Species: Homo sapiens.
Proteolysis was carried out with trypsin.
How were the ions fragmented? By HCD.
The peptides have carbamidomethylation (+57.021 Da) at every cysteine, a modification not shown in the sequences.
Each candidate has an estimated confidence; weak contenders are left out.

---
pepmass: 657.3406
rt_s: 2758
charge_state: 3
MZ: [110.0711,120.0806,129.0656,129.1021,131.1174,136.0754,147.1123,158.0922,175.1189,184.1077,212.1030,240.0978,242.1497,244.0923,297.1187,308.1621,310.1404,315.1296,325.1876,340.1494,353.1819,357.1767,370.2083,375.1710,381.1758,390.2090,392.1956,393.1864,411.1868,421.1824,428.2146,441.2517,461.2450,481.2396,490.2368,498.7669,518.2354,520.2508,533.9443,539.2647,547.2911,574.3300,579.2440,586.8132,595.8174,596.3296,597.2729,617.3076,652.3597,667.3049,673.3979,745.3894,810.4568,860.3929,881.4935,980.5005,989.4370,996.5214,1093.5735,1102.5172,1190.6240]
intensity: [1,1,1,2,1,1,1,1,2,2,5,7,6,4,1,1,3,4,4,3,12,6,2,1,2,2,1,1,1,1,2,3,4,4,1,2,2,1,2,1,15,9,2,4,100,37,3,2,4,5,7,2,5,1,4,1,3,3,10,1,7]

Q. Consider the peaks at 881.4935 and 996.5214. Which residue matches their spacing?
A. That is a gap of 115.0279, so it matches aspartate (D) (residue mass 115.0269).

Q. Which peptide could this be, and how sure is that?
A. [Gln->pyro-Glu]-QQLQDALPPDAHVLASQR
P(correct): 0.99

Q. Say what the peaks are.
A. 595.8174 y11++; 547.2911 y10++; 353.1819 b3; 1093.5735 y10; 574.3300 y5; 240.0978 b2; 673.3979 y6; 1190.6240 y11; 242.1497 internal QL; 357.1767 internal LQD; 212.1030 a2; 667.3049 b6; 810.4568 y7; 881.4935 y8; 244.0923 internal QD; 325.1876 a3; 315.1296 internal QDA; 461.2450 y4; 481.2396 b4; 652.3597 y12++; 586.8132 y11-H2O++; 310.1404 internal PPD; 996.5214 y9; 441.2517 y8++; 579.2440 b5-NH3; 370.2083 internal QLQ; 518.2354 internal PPDAH; 381.1758 internal PPDA; 428.2146 internal LQDA; 498.7669 y9++; 745.3894 y14++; 175.1189 y1; 390.2090 y3; 617.3076 internal PPDAHV; 520.2508 internal PDAHV; 421.1824 internal PDAH; 110.0711 imm(H); 158.0922 y1-NH3

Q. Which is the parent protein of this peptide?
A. Patatin-like phospholipase domain-containing protein 5 (PNPLA5, Q7Z6Z6), residues 98 to 115.

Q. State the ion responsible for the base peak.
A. The identity of the m/z 595.8174 peak is y11++: the last 11 residues (PPDAHVLASQR), charge 2+.

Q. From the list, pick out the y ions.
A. y1, y3, y4, y5, y6, y7, y8, y9, y10, y11, y12 and y14.